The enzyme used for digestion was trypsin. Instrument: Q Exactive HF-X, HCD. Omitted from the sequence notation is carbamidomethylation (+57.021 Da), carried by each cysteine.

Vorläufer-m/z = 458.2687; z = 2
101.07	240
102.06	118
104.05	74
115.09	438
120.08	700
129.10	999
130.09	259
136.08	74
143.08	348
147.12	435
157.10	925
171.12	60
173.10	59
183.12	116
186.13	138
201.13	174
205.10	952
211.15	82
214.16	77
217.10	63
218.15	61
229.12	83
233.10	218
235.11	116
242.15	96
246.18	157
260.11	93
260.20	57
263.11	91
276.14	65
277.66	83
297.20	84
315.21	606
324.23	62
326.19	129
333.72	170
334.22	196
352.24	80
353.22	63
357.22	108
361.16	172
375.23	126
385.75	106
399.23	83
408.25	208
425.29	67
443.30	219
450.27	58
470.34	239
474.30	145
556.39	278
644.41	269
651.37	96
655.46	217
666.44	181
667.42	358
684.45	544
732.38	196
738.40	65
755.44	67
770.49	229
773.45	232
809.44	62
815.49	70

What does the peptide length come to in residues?
Length: 9 residues.

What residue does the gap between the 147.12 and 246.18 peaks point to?
Taking the difference yields 99.06, in agreement with valine (V), residue mass 99.07.

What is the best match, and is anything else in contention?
{"AAEGIVEVK": "99%"}

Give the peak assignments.
147.12 [y1], 246.18 [y2], 375.23 [y3], 474.30 [y4], 644.41 [y6], 773.45 [y7], 143.08 [b2], 129.10 [y1-H2O], 130.09 [y1-NH3], 357.22 [y3-H2O], 755.44 [y7-H2O], 115.09 [a2], 102.06 [E immonium]

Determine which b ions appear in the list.
b2.

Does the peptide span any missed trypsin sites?
No missed cleavages.

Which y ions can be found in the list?
y1, y2, y3, y4, y6 and y7.